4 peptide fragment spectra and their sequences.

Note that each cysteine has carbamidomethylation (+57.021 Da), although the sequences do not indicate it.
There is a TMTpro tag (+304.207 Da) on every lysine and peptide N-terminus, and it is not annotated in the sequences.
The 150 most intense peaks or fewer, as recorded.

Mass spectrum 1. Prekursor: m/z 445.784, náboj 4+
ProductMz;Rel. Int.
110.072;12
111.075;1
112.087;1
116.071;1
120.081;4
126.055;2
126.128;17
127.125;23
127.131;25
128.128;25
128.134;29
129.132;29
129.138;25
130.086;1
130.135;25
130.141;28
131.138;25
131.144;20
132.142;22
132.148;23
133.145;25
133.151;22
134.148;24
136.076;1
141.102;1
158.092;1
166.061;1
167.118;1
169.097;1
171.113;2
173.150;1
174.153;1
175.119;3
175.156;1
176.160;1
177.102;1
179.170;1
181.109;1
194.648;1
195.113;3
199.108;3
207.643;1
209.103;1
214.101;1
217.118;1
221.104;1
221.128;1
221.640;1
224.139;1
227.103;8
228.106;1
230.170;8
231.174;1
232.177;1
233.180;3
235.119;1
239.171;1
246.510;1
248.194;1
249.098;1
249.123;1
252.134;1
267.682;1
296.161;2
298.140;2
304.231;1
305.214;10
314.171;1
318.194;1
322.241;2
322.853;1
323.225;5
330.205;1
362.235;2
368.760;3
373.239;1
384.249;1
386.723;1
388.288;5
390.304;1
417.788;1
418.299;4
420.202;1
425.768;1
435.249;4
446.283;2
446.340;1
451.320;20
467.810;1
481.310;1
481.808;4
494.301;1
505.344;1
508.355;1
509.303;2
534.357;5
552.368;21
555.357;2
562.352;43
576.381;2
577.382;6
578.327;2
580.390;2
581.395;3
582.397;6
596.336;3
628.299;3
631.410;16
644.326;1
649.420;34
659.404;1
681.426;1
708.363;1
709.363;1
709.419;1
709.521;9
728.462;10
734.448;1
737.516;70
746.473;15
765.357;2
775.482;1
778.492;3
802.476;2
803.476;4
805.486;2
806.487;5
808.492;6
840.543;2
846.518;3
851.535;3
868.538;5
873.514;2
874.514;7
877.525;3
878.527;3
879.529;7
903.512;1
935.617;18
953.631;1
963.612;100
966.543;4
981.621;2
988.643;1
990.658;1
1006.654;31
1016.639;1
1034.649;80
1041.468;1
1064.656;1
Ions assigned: b3 963.612, b4 1034.649, b1 737.516, y3 649.420, a4 1006.654, reporter 129.132, reporter 128.134, reporter 130.141, reporter 127.131, reporter 131.138, reporter 130.135, reporter 133.145, reporter 128.128, reporter 129.138, reporter 134.148, reporter 127.125, reporter 132.148, reporter 132.142, reporter 133.151, y2 552.368, reporter 131.144, y1 451.320, a3 935.617, reporter 126.128, y3-H2O 631.410, y4 746.473, y4-H2O 728.462, cleaved tag 305.214, a1 709.521, int. PE 227.103, y2-H2O 534.357, int. PT 199.108, int. PP 195.113, int. PEA 298.140, int. PT-CO 171.113, int. PPT 296.161, b4-H2O 1016.639, b2²⁺ 417.788, int. AP-CO 141.102, y2-H2O²⁺ 267.682, int. PE isotope 228.106, int. PP-CO 167.118, int. AP 169.097
Candidate sequences:
- KPEAPPTK (0.99)
Calculated mass: 1779.1076 Da
Share of listed intensity explained: 78%
Cleavages seen: 7 of 7
Protein: Titin (TTN, A0A9F5I8Y1)
Observed mass: 1779.107 Da
Residues whose order the peaks leave open: none

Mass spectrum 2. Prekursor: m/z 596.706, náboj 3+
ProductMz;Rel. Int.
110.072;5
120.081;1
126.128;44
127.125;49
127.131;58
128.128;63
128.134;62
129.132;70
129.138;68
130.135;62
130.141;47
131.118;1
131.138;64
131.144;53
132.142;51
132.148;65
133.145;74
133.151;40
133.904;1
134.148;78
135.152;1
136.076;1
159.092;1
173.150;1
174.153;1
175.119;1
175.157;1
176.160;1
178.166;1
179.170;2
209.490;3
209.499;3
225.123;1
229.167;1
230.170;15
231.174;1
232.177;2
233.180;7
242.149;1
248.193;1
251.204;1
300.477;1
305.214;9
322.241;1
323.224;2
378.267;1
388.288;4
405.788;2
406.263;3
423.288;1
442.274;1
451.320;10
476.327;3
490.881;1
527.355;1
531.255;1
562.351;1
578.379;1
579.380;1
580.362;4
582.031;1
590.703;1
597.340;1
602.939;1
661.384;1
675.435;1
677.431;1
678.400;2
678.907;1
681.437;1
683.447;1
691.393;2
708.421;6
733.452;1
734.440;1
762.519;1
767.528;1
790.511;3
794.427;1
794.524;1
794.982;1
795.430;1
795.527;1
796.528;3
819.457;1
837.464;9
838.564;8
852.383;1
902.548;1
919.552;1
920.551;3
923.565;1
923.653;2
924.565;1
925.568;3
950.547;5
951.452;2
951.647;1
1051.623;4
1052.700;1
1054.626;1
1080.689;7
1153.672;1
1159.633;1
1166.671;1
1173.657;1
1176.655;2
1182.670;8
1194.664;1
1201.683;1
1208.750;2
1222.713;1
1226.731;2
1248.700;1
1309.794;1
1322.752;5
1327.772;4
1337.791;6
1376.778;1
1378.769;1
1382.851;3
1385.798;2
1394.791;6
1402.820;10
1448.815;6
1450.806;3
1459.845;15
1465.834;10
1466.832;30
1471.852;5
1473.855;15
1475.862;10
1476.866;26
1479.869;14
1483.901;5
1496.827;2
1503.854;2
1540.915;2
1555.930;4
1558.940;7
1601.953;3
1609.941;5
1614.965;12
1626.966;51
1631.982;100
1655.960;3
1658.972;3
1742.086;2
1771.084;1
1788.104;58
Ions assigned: reporter 134.148, reporter 133.145, reporter 129.132, reporter 129.138, reporter 132.148, reporter 131.138, reporter 128.128, reporter 128.134, reporter 130.135, prec 1788.104, reporter 127.131, reporter 131.144, reporter 132.142, reporter 127.125, reporter 130.141, reporter 126.128, reporter 133.151, y1 451.320, cleaved tag 305.214, y4 837.464, b2 838.564, b4 1080.689, y3 708.421, b6 1337.791, y5 950.547, y2 580.362, b1 406.263, y6 1382.851, b3²⁺ 476.327, a3 923.653, y3-NH3 691.393, b5 1208.750, a6 1309.794, prec-H2O³⁺ 590.703, y4-H2O 819.457, reporter 135.152, y2-H2O 562.351, a1 378.267, b3 951.647, a4 1052.700
Candidate sequences:
- TKIEQEK (0.90)
Calculated mass: 1787.0974 Da
Share of listed intensity explained: 69%
Cleavages seen: 6 of 6
Protein: Coiled-coil domain-containing protein 127 (CCDC127, A0A9F5J841)
Observed mass: 1787.096 Da
Residues whose order the peaks leave open: none

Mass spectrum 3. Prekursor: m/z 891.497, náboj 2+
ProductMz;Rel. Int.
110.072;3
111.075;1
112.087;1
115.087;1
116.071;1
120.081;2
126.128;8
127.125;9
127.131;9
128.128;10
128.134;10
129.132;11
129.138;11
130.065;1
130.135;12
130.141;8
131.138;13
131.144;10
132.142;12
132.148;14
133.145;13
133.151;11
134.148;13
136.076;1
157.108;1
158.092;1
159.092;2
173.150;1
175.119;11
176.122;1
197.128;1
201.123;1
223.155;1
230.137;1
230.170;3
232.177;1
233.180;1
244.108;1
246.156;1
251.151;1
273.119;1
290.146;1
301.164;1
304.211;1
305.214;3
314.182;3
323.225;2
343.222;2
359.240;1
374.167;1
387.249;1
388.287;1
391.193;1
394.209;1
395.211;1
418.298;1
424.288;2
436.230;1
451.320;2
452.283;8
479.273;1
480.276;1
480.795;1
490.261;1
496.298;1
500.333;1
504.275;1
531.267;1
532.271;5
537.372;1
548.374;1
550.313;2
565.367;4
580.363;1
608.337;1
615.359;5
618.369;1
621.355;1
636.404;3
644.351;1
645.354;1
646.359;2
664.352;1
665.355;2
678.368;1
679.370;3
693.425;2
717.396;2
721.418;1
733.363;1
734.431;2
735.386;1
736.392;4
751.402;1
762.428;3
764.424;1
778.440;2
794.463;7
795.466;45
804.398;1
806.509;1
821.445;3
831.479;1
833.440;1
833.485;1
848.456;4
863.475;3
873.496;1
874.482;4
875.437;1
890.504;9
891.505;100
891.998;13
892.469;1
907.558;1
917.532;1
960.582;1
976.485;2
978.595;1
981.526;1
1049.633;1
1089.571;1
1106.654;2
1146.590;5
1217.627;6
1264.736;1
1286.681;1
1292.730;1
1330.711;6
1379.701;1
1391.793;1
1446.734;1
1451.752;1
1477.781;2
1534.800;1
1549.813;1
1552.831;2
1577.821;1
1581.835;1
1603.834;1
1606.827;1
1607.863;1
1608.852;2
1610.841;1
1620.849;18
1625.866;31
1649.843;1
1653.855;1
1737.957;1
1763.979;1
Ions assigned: reporter 132.148, reporter 133.145, reporter 131.138, reporter 134.148, reporter 132.142, reporter 130.135, reporter 133.151, reporter 129.132, y1 175.119, reporter 129.138, reporter 128.128, reporter 131.144, reporter 128.134, reporter 127.125, reporter 127.131, reporter 130.141, b1 452.283, reporter 126.128, y13 1330.711, y12 1217.627, y11 1146.590, b2 565.367, cleaved tag 305.214, b3 636.404, y9 976.485, imm. F 120.081, a1 424.288, imm. W 159.092, b9 1106.654, b4 693.425, b5 806.509, y6 733.363, b8 1049.633, b13 1607.863, b6 907.558, y10 1089.571, y3-NH3 374.167, b10 1292.730, y8 875.437, y1-NH3 158.092, b7 978.595, imm. R-NH3 112.087, y7 804.398, a10 1264.736, y3 391.193, y1 isotope 176.122, y4 490.261, a2 537.372, y2-NH3 273.119, b7-H2O 960.582, y2 290.146, b11 1391.793, y1-H2O 157.108
Candidate sequences:
- FLAGLTAAGWVTDR (0.99)
Calculated mass: 1780.9797 Da
Share of listed intensity explained: 43%
Cleavages seen: 13 of 13
Protein: RUS1 family protein C16orf58 homolog isoform X1 (CUNH16orf58, A0A9F2R2L9)
Observed mass: 1780.979 Da
Residues whose order the peaks leave open: none

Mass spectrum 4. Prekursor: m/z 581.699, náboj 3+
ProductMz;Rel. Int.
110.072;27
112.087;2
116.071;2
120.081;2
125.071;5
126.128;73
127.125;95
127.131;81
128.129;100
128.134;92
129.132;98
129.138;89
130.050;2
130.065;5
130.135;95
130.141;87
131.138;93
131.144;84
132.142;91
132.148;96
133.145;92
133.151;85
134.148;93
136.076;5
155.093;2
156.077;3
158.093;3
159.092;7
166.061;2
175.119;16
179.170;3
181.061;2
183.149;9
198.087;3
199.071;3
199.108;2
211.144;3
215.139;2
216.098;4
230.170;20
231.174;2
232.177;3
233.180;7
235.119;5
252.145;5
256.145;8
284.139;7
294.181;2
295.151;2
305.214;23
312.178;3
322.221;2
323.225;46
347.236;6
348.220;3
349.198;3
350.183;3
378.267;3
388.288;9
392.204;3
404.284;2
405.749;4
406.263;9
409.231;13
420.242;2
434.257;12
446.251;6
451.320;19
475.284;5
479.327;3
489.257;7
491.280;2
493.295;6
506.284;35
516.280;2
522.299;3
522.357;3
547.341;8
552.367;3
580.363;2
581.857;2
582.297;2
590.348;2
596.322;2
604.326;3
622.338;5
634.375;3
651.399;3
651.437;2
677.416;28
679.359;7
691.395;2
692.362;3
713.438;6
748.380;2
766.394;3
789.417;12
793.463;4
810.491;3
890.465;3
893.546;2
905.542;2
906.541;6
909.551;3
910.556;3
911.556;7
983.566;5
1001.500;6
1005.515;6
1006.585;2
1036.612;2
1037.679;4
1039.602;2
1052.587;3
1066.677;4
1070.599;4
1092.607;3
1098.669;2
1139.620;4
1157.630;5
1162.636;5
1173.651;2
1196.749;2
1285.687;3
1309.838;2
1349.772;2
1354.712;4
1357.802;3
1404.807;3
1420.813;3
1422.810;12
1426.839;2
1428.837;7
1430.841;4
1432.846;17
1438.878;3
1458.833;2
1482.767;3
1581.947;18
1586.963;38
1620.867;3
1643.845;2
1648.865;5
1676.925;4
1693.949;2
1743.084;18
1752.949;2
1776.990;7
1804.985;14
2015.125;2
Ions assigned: reporter 128.129, reporter 129.132, reporter 132.148, reporter 130.135, reporter 127.125, reporter 131.138, reporter 134.148, reporter 128.134, reporter 133.145, reporter 132.142, reporter 129.138, reporter 130.141, reporter 133.151, reporter 131.144, reporter 127.131, reporter 126.128, y3 677.416, cleaved tag 305.214, y1 451.320, prec 1743.084, b1 434.257, a1 406.263, b2 547.341, b4 1066.677, b3 634.375, y5 1196.749, y6 1309.838
Candidate sequences:
- ELSKPEK (0.90)
Calculated mass: 1742.0760 Da
Share of listed intensity explained: 70%
Cleavages seen: 5 of 6
Protein: Pleckstrin homology domain-containing family A member 7 isoform X1 (PLEKHA7, A0A9F5N3U3)
Observed mass: 1742.075 Da
Residues whose order the peaks leave open: P5-E6

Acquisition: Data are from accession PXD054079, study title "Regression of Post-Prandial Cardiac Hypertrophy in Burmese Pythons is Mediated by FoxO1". The sample was obtained from Python bivittatus. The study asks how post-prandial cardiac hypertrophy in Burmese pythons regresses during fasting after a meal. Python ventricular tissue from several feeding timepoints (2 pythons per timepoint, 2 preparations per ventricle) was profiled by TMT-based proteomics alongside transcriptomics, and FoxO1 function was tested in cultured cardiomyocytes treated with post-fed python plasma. Protease for the digest: trypsin. Instrument for these spectra: Q Exactive HF-X. Peaks come from MaxQuant's processed lists, in which most multiply charged fragments are given as 1+.